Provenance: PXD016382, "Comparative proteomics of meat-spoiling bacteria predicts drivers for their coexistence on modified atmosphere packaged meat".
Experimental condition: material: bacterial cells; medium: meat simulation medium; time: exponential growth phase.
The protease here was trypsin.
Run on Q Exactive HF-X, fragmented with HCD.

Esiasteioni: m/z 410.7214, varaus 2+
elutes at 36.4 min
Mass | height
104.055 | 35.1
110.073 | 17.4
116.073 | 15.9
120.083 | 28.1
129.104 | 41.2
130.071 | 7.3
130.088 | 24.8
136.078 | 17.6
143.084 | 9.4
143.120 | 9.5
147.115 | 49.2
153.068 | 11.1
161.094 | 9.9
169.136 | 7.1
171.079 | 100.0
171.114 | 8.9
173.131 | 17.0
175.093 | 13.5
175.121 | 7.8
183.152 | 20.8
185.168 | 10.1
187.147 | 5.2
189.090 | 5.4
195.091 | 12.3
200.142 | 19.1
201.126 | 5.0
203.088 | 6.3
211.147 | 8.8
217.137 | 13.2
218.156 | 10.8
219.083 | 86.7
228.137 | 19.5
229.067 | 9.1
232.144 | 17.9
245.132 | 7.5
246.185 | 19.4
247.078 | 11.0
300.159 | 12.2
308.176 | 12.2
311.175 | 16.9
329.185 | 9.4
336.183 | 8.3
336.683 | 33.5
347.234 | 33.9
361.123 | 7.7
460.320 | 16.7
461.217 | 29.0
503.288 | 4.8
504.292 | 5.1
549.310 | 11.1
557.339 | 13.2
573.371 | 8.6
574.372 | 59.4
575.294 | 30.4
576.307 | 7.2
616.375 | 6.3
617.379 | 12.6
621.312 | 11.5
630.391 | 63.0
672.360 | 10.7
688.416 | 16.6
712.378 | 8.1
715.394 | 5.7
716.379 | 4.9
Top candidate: DMNITVK (confidence 0.98)
Mods: none; Explained intensity: 32%; Bond coverage: 5 of 6
Explained peaks:
104.055,imm(M)
129.104,y1-H2O
130.088,y1-NH3
147.115,y1
219.083,a2
229.067,b2-H2O
246.185,y2
247.078,b2
311.175,internal-NIT-H2O
329.185,internal-NIT
347.234,y3
361.123,b3
460.320,y4
557.339,y5-NH3